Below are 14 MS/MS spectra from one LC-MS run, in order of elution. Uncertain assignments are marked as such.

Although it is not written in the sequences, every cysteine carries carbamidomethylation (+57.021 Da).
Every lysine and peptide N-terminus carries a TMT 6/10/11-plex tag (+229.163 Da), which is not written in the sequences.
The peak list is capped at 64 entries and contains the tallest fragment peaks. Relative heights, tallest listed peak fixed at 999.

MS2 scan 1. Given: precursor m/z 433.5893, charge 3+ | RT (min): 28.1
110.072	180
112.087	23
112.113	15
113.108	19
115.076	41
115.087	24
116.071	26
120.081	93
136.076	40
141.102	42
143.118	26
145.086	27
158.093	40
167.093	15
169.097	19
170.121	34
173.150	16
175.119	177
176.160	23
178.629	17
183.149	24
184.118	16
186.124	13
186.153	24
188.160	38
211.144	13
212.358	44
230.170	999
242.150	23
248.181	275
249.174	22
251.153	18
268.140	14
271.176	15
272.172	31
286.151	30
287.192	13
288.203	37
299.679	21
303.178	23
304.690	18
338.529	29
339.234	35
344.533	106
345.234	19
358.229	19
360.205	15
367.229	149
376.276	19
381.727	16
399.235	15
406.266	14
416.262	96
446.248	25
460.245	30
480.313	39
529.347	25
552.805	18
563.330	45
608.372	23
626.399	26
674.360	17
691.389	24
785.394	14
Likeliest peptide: HLQQFIQR
Posterior probability: 0.99
Other contenders: none in contention
Theoretical neutral mass: 1297.7458 Da; Precursor error: +0.2 ppm; Intensity explained: 60%; Cleavages seen: 7 of 7; Observed mass: 1297.746 Da
Assignments: 230.170 -> whole tag, 110.072 -> imm(H), 175.119 -> y1, 367.229 -> b1, 416.262 -> y3, 120.081 -> imm(F), 563.330 -> y4, 158.093 -> y1-NH3, 480.313 -> b2, 339.234 -> a1, 286.151 -> y2-NH3, 691.389 -> y5, 303.178 -> y2, 112.087 -> imm(R-NH3), 608.372 -> b3, 304.690 -> b3^2, 674.360 -> y5-NH3, 184.118 -> b1^2, 399.235 -> y3-NH3, 360.205 -> b4-NH3^2

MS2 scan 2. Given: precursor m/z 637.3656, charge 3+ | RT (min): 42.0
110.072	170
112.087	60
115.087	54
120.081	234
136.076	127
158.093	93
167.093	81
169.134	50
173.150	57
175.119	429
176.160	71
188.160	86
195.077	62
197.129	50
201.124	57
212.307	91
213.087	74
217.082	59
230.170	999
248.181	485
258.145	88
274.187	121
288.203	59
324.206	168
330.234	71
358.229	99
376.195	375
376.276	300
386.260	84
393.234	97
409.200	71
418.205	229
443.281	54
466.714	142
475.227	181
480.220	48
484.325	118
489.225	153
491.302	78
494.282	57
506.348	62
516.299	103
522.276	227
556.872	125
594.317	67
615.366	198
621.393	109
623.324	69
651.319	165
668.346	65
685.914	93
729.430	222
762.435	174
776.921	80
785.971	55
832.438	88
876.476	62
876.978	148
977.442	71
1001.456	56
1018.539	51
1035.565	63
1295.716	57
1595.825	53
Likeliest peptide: QGTVFISVSDRDK
Posterior probability: 0.99
Other contenders: none in contention
Theoretical neutral mass: 1909.0675 Da; Precursor error: +3.9 ppm; Intensity explained: 34%; Cleavages seen: 8 of 12; Protein match: Carbamoyl phosphate synthase large chain (carB, Q31QC6); Residues: 965-977; Observed mass: 1909.075 Da
Assignments: 230.170 -> whole tag, 376.276 -> y1, 120.081 -> imm(F), 615.366 -> b4, 762.435 -> b5, 324.206 -> y3^2, 516.299 -> b3, 358.229 -> b1, 258.145 -> internal GTV, 832.438 -> y5-NH3, 491.302 -> y2, 330.234 -> a1, 1035.565 -> y7, 112.087 -> imm(R-NH3), 1295.716 -> y9, 1018.539 -> y7-NH3

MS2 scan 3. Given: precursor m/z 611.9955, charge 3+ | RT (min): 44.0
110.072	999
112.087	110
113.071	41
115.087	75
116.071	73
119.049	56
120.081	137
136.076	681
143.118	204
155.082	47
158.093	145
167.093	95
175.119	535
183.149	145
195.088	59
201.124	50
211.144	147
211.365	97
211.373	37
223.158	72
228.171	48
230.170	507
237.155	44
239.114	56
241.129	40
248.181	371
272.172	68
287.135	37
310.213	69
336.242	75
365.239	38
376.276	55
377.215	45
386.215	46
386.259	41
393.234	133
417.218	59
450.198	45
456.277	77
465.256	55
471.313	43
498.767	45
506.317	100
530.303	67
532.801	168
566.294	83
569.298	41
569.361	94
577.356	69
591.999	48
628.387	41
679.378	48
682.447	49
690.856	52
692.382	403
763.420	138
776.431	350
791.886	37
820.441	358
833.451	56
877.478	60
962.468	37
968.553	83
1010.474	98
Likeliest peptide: YLADAGHTPIVYER
Posterior probability: 0.99
Other contenders: none in contention
Theoretical neutral mass: 1832.9624 Da; Precursor error: +1.2 ppm; Intensity explained: 66%; Cleavages seen: 11 of 13; Observed mass: 1832.965 Da
Assignments: 110.072 -> imm(H), 136.076 -> imm(Y), 175.119 -> y1, 230.170 -> whole tag, 692.382 -> b4, 820.441 -> b6, 776.431 -> y6, 211.144 -> internal PI, 183.149 -> internal PI-CO, 158.093 -> y1-NH3, 763.420 -> b5, 393.234 -> b1, 112.087 -> imm(R-NH3), 506.317 -> b2, 167.093 -> internal GH-CO, 566.294 -> y4, 310.213 -> internal PIV, 577.356 -> b3, 877.478 -> y7, 195.088 -> internal GH, 239.114 -> internal HT, 679.378 -> y5, 450.198 -> y3-NH3, 498.767 -> y8-H2O^2, 569.298 -> b9-H2O^2, 365.239 -> a1, 287.135 -> y2-NH3

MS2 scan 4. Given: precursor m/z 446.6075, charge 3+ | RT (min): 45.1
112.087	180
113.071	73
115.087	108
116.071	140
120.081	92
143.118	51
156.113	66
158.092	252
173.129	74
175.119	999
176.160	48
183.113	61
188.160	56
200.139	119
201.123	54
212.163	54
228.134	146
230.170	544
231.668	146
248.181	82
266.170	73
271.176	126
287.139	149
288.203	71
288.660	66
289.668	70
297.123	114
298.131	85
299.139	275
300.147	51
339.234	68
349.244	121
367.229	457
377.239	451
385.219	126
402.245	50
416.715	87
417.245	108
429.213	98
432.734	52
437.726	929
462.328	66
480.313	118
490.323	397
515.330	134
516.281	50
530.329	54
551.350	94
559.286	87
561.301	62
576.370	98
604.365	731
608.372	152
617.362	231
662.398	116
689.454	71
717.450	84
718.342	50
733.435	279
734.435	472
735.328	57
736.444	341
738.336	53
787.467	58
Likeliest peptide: HLAGISLLER
Posterior probability: 0.99
Other contenders: none in contention
Theoretical neutral mass: 1336.8030 Da; Precursor error: -1.7 ppm; Intensity explained: 31%; Cleavages seen: 8 of 9; Observed mass: 1336.801 Da
Assignments: 175.119 -> y1, 230.170 -> whole tag, 367.229 -> b1, 158.092 -> y1-NH3, 617.362 -> y5, 112.087 -> imm(R-NH3), 608.372 -> b4, 480.313 -> b2, 417.245 -> y3, 551.350 -> b3, 339.234 -> a1, 787.467 -> y7, 530.329 -> y4

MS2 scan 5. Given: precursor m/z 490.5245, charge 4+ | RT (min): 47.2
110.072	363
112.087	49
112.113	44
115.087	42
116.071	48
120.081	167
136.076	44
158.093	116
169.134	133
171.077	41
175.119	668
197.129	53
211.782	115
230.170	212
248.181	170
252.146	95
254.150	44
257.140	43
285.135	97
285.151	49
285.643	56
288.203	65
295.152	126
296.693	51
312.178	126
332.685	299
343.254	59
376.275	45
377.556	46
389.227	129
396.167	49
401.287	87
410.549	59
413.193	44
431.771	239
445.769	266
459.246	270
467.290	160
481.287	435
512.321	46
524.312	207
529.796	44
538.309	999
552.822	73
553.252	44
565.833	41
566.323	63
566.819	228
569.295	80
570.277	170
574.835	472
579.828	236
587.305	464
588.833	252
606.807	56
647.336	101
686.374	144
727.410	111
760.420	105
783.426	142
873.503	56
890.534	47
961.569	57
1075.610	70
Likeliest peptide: YRDLLANTPVQFHR
Posterior probability: 0.99
Other contenders: none in contention
Theoretical neutral mass: 1958.0689 Da; Precursor error: -0.0 ppm; Intensity explained: 70%; Cleavages seen: 11 of 13; Protein match: DhnA (SEB0018, Q935X8); Residues: 69-82; Observed mass: 1958.069 Da
Assignments: 538.309 -> b7^2, 175.119 -> y1, 587.305 -> y4, 481.287 -> b6^2, 110.072 -> imm(H), 332.685 -> b3^2, 459.246 -> y3, 445.769 -> b5^2, 588.833 -> b8^2, 579.828 -> b8-H2O^2, 230.170 -> whole tag, 570.277 -> y4-NH3, 120.081 -> imm(F), 686.374 -> y5, 783.426 -> y6, 169.134 -> internal PV-CO, 389.227 -> b4^2, 295.152 -> y2-NH3, 312.178 -> y2, 158.093 -> y1-NH3, 760.420 -> b4-NH3, 647.336 -> b3-NH3, 285.135 -> internal FH, 569.295 -> y4-H2O, 1075.610 -> b7, 961.569 -> b6, 285.643 -> y4-NH3^2, 873.503 -> b5-NH3, 197.129 -> internal PV, 112.087 -> imm(R-NH3), 890.534 -> b5, 529.796 -> b7-NH3^2, 136.076 -> imm(Y), 413.193 -> internal QFH, 257.140 -> internal FH-CO

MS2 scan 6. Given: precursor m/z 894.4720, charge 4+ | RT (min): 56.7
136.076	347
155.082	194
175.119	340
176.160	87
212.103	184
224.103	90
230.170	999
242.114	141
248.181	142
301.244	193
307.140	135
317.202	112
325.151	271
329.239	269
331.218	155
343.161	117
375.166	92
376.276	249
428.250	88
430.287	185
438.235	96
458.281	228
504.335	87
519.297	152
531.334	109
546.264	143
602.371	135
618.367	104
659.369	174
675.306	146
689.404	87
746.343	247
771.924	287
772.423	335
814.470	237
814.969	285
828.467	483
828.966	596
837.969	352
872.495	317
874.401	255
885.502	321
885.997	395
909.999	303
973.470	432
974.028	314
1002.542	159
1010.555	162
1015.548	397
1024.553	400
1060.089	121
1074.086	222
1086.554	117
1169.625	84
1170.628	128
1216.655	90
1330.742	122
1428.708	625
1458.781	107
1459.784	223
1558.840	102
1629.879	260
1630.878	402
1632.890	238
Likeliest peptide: TVTASGGSSLARPQLYQTVPGSTIVQAEQQDR
Posterior probability: 0.99
Other contenders: none in contention
Theoretical neutral mass: 3573.8590 Da; Precursor error: -0.0 ppm; Intensity explained: 55%; Cleavages seen: 19 of 31; Protein match: Phycobiliprotein ApcE (apcE, P28035); Residues: 2-33; Observed mass: 3573.859 Da
Assignments: 230.170 -> whole tag, 1428.708 -> y13, 828.966 -> b15^2 isotope, 828.467 -> b15^2, 973.470 -> y8, 1024.553 -> b18^2, 1015.548 -> b18-H2O^2, 136.076 -> imm(Y), 175.119 -> y1, 772.423 -> b14^2 isotope, 974.028 -> b17^2, 909.999 -> b16^2, 771.924 -> b14^2, 874.401 -> y7, 746.343 -> y6, 1074.086 -> b19^2, 430.287 -> b2, 659.369 -> b12^2, 331.218 -> b1, 675.306 -> y5, 546.264 -> y4, 242.114 -> internal PGS, 602.371 -> b4, 343.161 -> internal PGST, 1086.554 -> y9, 531.334 -> b3, 224.103 -> internal PGS-H2O, 689.404 -> b5

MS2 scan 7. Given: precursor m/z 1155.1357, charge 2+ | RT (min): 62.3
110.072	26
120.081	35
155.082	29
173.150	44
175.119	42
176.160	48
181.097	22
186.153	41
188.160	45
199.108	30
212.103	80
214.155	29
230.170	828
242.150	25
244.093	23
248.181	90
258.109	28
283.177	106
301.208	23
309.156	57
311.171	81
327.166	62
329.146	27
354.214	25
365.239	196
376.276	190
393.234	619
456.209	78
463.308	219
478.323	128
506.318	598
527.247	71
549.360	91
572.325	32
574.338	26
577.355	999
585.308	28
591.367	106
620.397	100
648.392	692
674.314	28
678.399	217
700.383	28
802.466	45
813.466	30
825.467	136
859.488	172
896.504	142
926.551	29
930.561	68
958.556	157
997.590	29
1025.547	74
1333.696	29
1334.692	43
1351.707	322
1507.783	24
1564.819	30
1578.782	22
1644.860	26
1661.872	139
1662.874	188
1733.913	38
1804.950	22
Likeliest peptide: YLAAPGGVPTQEAFSQSK
Posterior probability: 0.99
Other contenders: none in contention
Theoretical neutral mass: 2308.2469 Da; Precursor error: +4.3 ppm; Intensity explained: 89%; Cleavages seen: 15 of 17; Protein match: Dihydroxy-acid dehydratase (ilvD, Q31QL1); Residues: 379-396; Observed mass: 2308.257 Da
Assignments: 577.355 -> b3, 230.170 -> whole tag, 648.392 -> b4, 393.234 -> b1, 506.318 -> b2, 1351.707 -> y10, 463.308 -> y2, 678.399 -> y4, 365.239 -> a1, 376.276 -> y1, 1662.874 -> y14 isotope, 859.488 -> b7, 958.556 -> b8, 896.504 -> y6, 1661.872 -> y14, 825.467 -> y5, 478.323 -> a2, 591.367 -> y3, 620.397 -> a4, 549.360 -> a3, 311.171 -> internal PGGV, 212.103 -> internal PGG, 456.209 -> internal PTQE, 1025.547 -> y7, 527.247 -> internal PTQEA, 930.561 -> a8, 327.166 -> internal PTQ, 309.156 -> internal PTQ-H2O, 802.466 -> b6, 1334.692 -> y10-NH3, 120.081 -> imm(F), 199.108 -> internal PT, 1564.819 -> y13, 1333.696 -> y10-H2O, 155.082 -> internal PG, 674.314 -> internal PTQEAF, 258.109 -> internal QE, 329.146 -> internal QEA, 574.338 -> y3-NH3, 1507.783 -> y12, 181.097 -> internal PT-H2O

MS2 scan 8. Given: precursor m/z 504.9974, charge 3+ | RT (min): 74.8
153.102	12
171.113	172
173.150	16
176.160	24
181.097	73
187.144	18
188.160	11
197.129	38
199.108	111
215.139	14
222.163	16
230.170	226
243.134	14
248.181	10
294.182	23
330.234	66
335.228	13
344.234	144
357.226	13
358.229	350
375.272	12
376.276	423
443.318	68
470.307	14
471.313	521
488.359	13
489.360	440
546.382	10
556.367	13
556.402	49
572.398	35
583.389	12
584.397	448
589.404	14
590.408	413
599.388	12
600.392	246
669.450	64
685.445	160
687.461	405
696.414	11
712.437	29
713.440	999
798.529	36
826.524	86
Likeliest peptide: QLLEIPTLK
Posterior probability: 0.99
Other contenders: none in contention
Theoretical neutral mass: 1511.9693 Da; Precursor error: +0.7 ppm; Intensity explained: 92%; Cleavages seen: 8 of 8; Observed mass: 1511.970 Da
Assignments: 713.440 -> b4, 471.313 -> b2, 584.397 -> b3, 489.360 -> y2, 376.276 -> y1, 590.408 -> y3, 687.461 -> y4, 358.229 -> b1, 230.170 -> whole tag, 171.113 -> internal PT-CO, 685.445 -> a4, 344.234 -> y4^2, 199.108 -> internal PT, 826.524 -> b5, 181.097 -> internal PT-H2O, 443.318 -> a2, 330.234 -> a1, 669.450 -> y4-H2O, 556.402 -> a3, 197.129 -> internal TL-H2O, 798.529 -> a5, 572.398 -> y3-H2O, 187.144 -> internal TL-CO, 215.139 -> internal TL, 243.134 -> internal LE, 335.228 -> y4-H2O^2, 696.414 -> b4-NH3

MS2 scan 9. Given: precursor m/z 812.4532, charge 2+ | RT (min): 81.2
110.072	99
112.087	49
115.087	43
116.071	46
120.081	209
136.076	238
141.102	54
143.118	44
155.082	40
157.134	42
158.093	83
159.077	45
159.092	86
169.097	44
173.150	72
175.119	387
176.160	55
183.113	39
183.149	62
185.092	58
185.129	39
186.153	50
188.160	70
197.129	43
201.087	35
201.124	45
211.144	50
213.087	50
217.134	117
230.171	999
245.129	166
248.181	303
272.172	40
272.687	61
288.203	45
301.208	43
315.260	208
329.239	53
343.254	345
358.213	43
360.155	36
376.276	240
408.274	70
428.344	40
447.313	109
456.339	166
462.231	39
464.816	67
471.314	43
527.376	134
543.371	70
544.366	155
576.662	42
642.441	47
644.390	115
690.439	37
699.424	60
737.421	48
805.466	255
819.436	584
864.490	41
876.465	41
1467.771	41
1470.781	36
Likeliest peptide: LLAYDPFISAER
Posterior probability: 0.99
Other contenders: none in contention
Theoretical neutral mass: 1622.8871 Da; Precursor error: +2.9 ppm; Intensity explained: 54%; Cleavages seen: 7 of 11; Protein match: D-3-phosphoglycerate dehydrogenase (Synpcc7942_1501, Q31N38); Residues: 182-193; Observed mass: 1622.892 Da
Assignments: 230.171 -> whole tag, 819.436 -> y7, 175.119 -> y1, 343.254 -> b1, 805.466 -> b5, 136.076 -> imm(Y), 120.081 -> imm(F), 315.260 -> a1, 456.339 -> b2, 527.376 -> b3, 158.093 -> y1-NH3, 112.087 -> imm(R-NH3), 358.213 -> internal PFI, 428.344 -> a2, 462.231 -> y4, 690.439 -> b4, 360.155 -> internal DPF

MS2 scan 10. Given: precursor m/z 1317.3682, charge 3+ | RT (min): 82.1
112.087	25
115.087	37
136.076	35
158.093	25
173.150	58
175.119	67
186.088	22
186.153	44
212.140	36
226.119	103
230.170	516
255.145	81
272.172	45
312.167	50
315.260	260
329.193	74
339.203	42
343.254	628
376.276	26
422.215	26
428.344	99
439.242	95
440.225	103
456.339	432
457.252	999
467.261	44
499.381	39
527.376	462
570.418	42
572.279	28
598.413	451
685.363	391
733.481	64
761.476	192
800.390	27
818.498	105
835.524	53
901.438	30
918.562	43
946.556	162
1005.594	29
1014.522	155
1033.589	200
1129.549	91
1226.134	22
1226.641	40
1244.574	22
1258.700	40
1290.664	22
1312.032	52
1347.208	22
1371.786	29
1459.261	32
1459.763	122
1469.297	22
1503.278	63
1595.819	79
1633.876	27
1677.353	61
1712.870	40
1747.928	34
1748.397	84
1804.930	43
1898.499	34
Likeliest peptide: LAIATLIGGGLAAAAANTLNCLYDRDIDAIM(+15.99)ERTR with an M+1 precursor
Posterior probability: 0.60
Other contenders: something else, 0.40
Observed mass: 3949.083 Da (M+1 peak)
Assignments: 343.254 -> b1, 230.170 -> whole tag, 527.376 -> b3, 598.413 -> b4, 315.260 -> a1, 175.119 -> y1, 570.418 -> a4, 499.381 -> a3, 136.076 -> imm(Y), 112.087 -> imm(R-NH3), 158.093 -> y1-NH3

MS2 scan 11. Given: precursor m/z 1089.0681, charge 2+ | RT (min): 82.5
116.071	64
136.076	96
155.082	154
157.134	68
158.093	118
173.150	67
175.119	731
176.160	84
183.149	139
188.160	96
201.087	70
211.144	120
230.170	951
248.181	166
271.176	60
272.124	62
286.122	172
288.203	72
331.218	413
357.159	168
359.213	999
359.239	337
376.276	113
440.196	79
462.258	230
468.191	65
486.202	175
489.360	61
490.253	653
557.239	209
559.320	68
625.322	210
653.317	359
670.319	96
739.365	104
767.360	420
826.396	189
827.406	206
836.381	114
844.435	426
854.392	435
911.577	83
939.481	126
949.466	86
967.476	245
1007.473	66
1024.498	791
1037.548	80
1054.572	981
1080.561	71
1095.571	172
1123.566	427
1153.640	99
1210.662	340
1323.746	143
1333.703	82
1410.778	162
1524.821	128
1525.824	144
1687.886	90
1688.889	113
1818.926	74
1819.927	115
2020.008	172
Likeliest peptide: EMYNSLGVPLPGMAEAIR
Posterior probability: 0.99
Other contenders: none in contention
Theoretical neutral mass: 2176.1223 Da; Precursor error: -0.3 ppm; Intensity explained: 90%; Cleavages seen: 13 of 17; Protein match: Allophycocyanin alpha-B chain (syc1273_d, P11390); Residues: 114-131; Observed mass: 2176.122 Da
Assignments: 359.213 -> b1, 1054.572 -> y10, 230.170 -> whole tag, 1024.498 -> b7, 175.119 -> y1, 490.253 -> b2, 854.392 -> b5, 1123.566 -> b8, 844.435 -> y8, 767.360 -> b4, 331.218 -> a1, 653.317 -> b3, 1210.662 -> y12, 359.239 -> y3, 967.476 -> b6, 462.258 -> a2, 625.322 -> a3, 557.239 -> internal PGMAEA, 827.406 -> y8-NH3, 826.396 -> a5, 486.202 -> internal PGMAE, 1095.571 -> a8, 286.122 -> internal PGM, 357.159 -> internal PGMA, 1410.778 -> y14, 155.082 -> internal PG, 1525.824 -> y15 isotope, 1323.746 -> y13, 183.149 -> internal PL-CO, 1524.821 -> y15, 939.481 -> a6, 211.144 -> internal PL, 158.093 -> y1-NH3, 836.381 -> b5-H2O, 1688.889 -> y16 isotope, 739.365 -> a4, 1153.640 -> y11, 136.076 -> imm(Y), 1687.886 -> y16, 949.466 -> b6-H2O, 1333.703 -> b10, 1037.548 -> y10-NH3, 288.203 -> y2, 1080.561 -> p-NH3^2, 201.087 -> internal AE, 559.320 -> y5, 1007.473 -> b7-NH3, 272.124 -> internal AEA, 271.176 -> y2-NH3

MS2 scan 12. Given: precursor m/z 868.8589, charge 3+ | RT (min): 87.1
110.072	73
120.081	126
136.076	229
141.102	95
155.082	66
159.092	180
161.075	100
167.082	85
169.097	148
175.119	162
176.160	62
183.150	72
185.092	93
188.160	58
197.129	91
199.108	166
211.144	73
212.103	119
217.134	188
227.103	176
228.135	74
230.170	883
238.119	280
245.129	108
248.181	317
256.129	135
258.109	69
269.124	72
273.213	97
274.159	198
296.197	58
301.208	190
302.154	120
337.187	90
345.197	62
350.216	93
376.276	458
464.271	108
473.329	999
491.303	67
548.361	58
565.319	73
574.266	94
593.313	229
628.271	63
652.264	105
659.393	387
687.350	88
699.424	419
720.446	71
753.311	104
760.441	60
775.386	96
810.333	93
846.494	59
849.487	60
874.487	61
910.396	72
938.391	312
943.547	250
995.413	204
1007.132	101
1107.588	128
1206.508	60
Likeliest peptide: AYEPLAALNLLKETATAK
Posterior probability: 0.90
Other contenders: none in contention
Theoretical neutral mass: 2603.5507 Da; Precursor error: +1.6 ppm; Intensity explained: 26%; Cleavages seen: 8 of 17; Observed mass: 2603.555 Da
Assignments: 230.170 -> whole tag, 376.276 -> y1, 136.076 -> imm(Y), 593.313 -> b3, 301.208 -> b1, 464.271 -> b2, 273.213 -> a1, 565.319 -> a3, 720.446 -> y5, 874.487 -> b6, 849.487 -> y6, 846.494 -> a6, 548.361 -> y3

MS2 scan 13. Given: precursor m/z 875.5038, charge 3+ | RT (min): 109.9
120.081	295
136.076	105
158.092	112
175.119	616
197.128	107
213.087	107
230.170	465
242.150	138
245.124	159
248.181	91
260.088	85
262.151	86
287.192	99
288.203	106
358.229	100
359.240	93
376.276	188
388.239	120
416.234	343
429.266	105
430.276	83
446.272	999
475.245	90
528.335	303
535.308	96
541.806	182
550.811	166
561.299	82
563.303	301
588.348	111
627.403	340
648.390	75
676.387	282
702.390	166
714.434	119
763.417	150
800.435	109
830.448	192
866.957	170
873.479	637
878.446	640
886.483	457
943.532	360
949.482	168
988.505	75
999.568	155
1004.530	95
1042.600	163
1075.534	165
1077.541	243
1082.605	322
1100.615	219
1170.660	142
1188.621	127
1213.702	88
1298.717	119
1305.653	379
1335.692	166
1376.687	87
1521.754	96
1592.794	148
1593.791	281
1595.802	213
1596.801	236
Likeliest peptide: QAVVSGDLTIIQQVLQNSAAALR
Posterior probability: 0.99
Other contenders: none in contention
Theoretical neutral mass: 2623.4860 Da; Precursor error: +1.4 ppm; Intensity explained: 38%; Cleavages seen: 20 of 22; Protein match: FHA domain containing protein (Synpcc7942_0565, Q31QS2); Residues: 42-64; Observed mass: 2623.490 Da
Assignments: 175.119 -> y1, 230.170 -> whole tag, 886.483 -> b7, 943.532 -> y9, 627.403 -> b4, 1082.605 -> b9-H2O, 528.335 -> b3, 1100.615 -> b9, 830.448 -> y8, 702.390 -> y7, 1042.600 -> y10, 999.568 -> b8, 1170.660 -> y11, 1298.717 -> y12, 714.434 -> b5, 158.092 -> y1-NH3, 588.348 -> y6, 288.203 -> y2, 429.266 -> b2, 358.229 -> b1, 359.240 -> y3, 1213.702 -> b10, 260.088 -> internal SGD, 430.276 -> y4
Likely also present: GEFLSDAQLDALSR, charge 2, m/z 875.96; its peaks: 262.151 -> y2, 416.234 -> b2, 446.272 -> y4, 561.299 -> y5, 563.303 -> b3, 676.387 -> b4, 763.417 -> b5, 873.479 -> y8, 878.446 -> b6, 949.482 -> b7, 988.505 -> y9, 1075.534 -> y10, 1077.541 -> b8, 1188.621 -> y11, 1305.653 -> b10, 1335.692 -> y12, 1376.687 -> b11

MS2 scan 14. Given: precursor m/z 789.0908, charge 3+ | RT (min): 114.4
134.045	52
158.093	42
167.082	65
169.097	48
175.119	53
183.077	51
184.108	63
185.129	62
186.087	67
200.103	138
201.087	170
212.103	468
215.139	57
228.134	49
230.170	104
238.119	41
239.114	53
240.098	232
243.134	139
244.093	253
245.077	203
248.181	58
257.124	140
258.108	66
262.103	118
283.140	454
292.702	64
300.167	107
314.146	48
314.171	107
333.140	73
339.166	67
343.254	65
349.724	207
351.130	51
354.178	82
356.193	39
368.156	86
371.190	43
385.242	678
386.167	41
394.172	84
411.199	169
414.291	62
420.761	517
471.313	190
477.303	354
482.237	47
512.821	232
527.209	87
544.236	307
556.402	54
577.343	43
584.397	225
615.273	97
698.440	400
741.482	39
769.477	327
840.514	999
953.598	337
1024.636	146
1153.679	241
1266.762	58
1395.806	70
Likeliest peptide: LAGINAAIAELEQQVAPNAQD
Posterior probability: 0.99
Other contenders: none in contention
Theoretical neutral mass: 2364.2488 Da; Precursor error: +0.8 ppm; Intensity explained: 73%; Cleavages seen: 17 of 20; Observed mass: 2364.251 Da
Assignments: 840.514 -> b7, 212.103 -> internal PN, 283.140 -> internal APN, 698.440 -> b5, 953.598 -> b8, 769.477 -> b6, 544.236 -> y5, 244.093 -> y2-H2O, 1153.679 -> b10, 240.098 -> internal EQ-H2O, 584.397 -> b4, 245.077 -> y2-NH3, 471.313 -> b3, 201.087 -> internal AE, 411.199 -> internal PNAQ, 1024.636 -> b9, 257.124 -> internal QQ, 243.134 -> internal EL, 200.103 -> internal AQ, 262.103 -> y2, 314.171 -> internal IAE, 230.170 -> whole tag, 615.273 -> y6, 527.209 -> y5-NH3, 368.156 -> internal EQQ-H2O, 354.178 -> internal APNA, 333.140 -> y3, 1395.806 -> b12, 186.087 -> internal NA, 258.108 -> internal EQ, 343.254 -> b1, 184.108 -> internal PN-CO, 414.291 -> b2, 185.129 -> internal AI, 1266.762 -> b11, 215.139 -> internal EL-CO, 556.402 -> a4, 134.045 -> y1, 183.077 -> internal AE-H2O, 228.134 -> internal IN, 169.097 -> internal AP, 314.146 -> internal NAQ, 371.190 -> internal LEQ, 158.093 -> internal NA-CO, 386.167 -> internal EQQ, 356.193 -> internal QQV, 741.482 -> a6

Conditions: Organism(s): Synechococcus elongatus PCC 7942 = FACHB-805. Protein pellets digested with trypsin in ammonium bicarbonate/trifluoroethanol after TCEP/iodoacetamide; C18 StageTip cleanup; TMT labelling, pooled, SepPak cleanup; nanoLC C18 125 min gradient; Q Exactive HF-X, top-10 HCD. Digestion enzyme: trypsin.